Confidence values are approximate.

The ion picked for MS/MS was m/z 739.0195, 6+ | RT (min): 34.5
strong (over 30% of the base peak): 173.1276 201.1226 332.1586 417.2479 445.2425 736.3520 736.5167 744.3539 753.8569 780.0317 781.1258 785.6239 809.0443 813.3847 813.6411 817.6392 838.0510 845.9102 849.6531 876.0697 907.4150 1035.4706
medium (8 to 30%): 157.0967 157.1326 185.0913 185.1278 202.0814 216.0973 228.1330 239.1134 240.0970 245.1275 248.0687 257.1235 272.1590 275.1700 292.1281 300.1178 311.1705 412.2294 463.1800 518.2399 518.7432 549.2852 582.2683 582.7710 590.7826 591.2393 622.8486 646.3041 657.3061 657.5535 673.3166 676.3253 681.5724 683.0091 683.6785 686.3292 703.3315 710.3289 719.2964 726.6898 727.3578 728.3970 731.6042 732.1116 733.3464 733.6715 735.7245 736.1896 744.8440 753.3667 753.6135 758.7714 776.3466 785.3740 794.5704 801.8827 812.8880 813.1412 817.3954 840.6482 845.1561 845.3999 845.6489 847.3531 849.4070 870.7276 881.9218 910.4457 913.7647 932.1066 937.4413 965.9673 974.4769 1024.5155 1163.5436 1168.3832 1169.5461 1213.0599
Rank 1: SPFIPSDYQQQQSLALNSSC[Carbamidomethyl]MVQEHLHLEQQQQHHQK
Estimated probability: 99%
Modified residues: carbamidomethylation on C20; Molecular formula: C189H290N58O62S2; Monoisotopic mass: 4428.0764 Da; Precursor mass error: -0.7 ppm; Bonds covered: 19 of 36; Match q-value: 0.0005; Neutral mass: 4428.073 Da
Annotation: 157.0967: a2 | 185.0913: b2 | 272.1590: int SLA | 275.1700: y2 | 300.1178: int PSD | 332.1586: b3 | 412.2294: y3 | 417.2479: a4 | 445.2425: b4 | 463.1800: int PSDY | 549.2852: y4 | 591.2393: int PSDYQ | 683.0091: y16^3+ | 719.2964: int PSDYQQ | 726.6898: y17^3+ | 744.3539: b7 | 780.0317: y18^3+ | 809.0443: y19^3+ | 838.0510: y20^3+ | 876.0697: y21^3+ | 907.4150: b8 | 910.4457: y14^2+ | 913.7647: y22^3+ | 937.4413: y23^3+ | 965.9673: y15-NH3^2+ | 974.4769: y15^2+ | 1035.4706: b9 | 1169.5461: y18^2+ | 1213.0599: y19^2+

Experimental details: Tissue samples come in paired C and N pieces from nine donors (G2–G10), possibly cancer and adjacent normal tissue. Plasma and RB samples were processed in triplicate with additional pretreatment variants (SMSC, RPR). Proteins were subjected to digestion with trypsin. Precursors were fragmented using HCD.